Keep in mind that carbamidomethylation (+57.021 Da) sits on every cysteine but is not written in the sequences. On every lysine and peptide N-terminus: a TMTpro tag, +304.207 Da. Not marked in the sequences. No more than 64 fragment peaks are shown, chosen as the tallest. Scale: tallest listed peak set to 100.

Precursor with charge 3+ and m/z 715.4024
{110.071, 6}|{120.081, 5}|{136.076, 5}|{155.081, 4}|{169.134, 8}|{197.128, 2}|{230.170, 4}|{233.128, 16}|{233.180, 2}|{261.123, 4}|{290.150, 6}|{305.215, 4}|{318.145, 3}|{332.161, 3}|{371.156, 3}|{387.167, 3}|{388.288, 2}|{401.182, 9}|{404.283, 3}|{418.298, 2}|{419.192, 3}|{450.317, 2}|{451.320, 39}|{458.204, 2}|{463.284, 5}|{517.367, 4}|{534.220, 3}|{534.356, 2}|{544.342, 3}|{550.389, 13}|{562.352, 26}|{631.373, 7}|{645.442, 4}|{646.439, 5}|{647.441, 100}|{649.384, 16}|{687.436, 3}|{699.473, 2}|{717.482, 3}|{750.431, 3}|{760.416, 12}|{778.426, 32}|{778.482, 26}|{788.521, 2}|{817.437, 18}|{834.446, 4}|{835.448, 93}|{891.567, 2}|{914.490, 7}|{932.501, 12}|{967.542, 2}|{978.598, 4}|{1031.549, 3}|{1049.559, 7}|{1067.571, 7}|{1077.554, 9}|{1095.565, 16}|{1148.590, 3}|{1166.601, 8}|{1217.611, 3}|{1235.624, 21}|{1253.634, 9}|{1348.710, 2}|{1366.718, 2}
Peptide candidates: {"GTVSEGPYASLMPVK": 0.99}
Modifications: only the fixed ones | Elemental formula: C84[13C]14H160N18[15N]4O28S | Calculated monoisotopic mass: 2143.1844 Da | Bonds covered: 13 of 14 | Source protein: Phosphatidylinositol 4-phosphate 5-kinase type-1 alpha (Pip5k1a, D3ZSI8) | Location: 32-46 | Protein's organism: Rattus norvegicus
Annotated peaks:
y1: 451.32
y2: 550.39
y3: 647.44
y4: 778.48
y5: 891.57
y6: 978.60
b2: 463.28
b3: 562.35
b4: 649.38
b5: 778.43
b6: 835.45
b7: 932.50
b8: 1095.57
b9: 1166.60
b10: 1253.63
b11: 1366.72
b3-H2O: 544.34
b4-H2O: 631.37
b5-H2O: 760.42
b6-H2O: 817.44
b7-H2O: 914.49
b8-H2O: 1077.55
b9-H2O: 1148.59
b10-H2O: 1235.62
b11-H2O: 1348.71
a3: 534.36
a5: 750.43
a8: 1067.57
internal GP: 155.08
internal PV-CO: 169.13
internal PV: 197.13
internal PY-CO: 233.13
internal PY: 261.12
internal GPY: 318.15
internal PYA: 332.16
internal SEGP: 371.16
internal PYAS: 419.19
imm Y: 136.08
intact tag: 305.22

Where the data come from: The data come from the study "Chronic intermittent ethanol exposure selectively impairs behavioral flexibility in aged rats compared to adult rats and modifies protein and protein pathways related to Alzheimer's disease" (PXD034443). Sample from Rattus norvegicus. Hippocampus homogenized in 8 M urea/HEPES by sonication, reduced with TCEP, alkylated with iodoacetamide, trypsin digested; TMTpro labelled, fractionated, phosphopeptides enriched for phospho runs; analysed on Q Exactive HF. Sample details: material: hippocampus; time: young adult (8 weeks old at start); tmt mix: ethanol gavage and water gavage rats; fraction: 8. The enzyme used for digestion was trypsin. The spectra were recorded on Q Exactive HF.